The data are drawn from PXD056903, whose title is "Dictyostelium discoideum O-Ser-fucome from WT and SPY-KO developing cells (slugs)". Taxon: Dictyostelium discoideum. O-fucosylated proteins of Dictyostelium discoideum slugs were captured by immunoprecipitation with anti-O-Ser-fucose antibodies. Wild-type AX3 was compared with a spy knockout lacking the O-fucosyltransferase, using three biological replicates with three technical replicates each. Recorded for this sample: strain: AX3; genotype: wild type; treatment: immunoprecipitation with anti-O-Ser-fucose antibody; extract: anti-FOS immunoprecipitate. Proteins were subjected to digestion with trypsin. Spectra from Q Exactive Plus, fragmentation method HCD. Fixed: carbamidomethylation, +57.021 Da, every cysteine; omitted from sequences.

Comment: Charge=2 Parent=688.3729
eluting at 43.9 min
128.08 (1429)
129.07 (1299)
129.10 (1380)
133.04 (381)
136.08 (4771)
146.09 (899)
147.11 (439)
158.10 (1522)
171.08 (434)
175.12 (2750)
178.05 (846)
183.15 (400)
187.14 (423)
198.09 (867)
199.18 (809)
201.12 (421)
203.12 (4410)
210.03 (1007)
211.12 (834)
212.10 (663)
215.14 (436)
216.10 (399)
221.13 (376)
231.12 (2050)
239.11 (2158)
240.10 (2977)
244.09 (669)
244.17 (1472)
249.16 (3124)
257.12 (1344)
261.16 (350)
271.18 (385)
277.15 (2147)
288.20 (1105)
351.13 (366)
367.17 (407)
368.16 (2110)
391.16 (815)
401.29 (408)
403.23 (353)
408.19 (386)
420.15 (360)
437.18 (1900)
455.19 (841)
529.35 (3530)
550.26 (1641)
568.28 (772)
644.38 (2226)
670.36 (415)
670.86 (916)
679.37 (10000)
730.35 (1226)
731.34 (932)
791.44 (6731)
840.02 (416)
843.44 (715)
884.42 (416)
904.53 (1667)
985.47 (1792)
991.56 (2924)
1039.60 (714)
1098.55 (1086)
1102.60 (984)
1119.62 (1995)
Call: QQQSIFDQILR
Estimated confidence: very strong, 99%
Mods: none | Molecular formula: C60H98N18O19 | Error: +4.1 ppm | Intensity explained: 51% | Bond coverage: 9 of 10 | Source protein: Uncharacterized protein (DDB_G0272502, Q8T268) | Location: 245-255 | Neutral mass: 1374.731 Da | Order not fixed by the main ion series: none
Peaks accounted for:
m/z 175.12: y(1)
m/z 198.09: int(QS-H2O)
m/z 201.12: int(SI)
m/z 216.10: int(QS)
m/z 239.11: b(2)-H2O
m/z 240.10: b(2)-NH3
m/z 244.09: int(DQ)
m/z 257.12: b(2)
m/z 261.16: int(IF)
m/z 271.18: y(2)-NH3
m/z 288.20: y(2)
m/z 367.17: b(3)-H2O
m/z 368.16: b(3)-NH3
m/z 391.16: int(FDQ)
m/z 401.29: y(3)
m/z 455.19: b(4)-NH3
m/z 529.35: y(4)
m/z 644.38: y(5)
m/z 679.37: parent-H2O^2+
m/z 791.44: y(6)
m/z 904.53: y(7)
m/z 991.56: y(8)
m/z 1102.60: y(9)-NH3
m/z 1119.62: y(9)